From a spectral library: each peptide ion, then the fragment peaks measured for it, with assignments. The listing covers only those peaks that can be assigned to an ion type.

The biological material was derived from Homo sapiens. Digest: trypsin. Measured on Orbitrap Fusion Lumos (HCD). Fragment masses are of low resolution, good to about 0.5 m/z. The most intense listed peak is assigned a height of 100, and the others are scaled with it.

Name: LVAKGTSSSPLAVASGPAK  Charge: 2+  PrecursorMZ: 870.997
129.1	77	y_1-H2O
200.2	47	y_2-H2O
469.3	35	b_5
530.3	43	y_6
700.4	46	y_8
729.5	84	y_16++
814.5	61	y_18++ or b_9-NH3
862.2	100	precursor-H2O++
910.6	53	y_10
997.7	42	y_11
1084.5	33	y_12
1171.7	57	y_13
1329.8	86	y_15
1330.8	80	y_15 isotope
Confidence: 0.99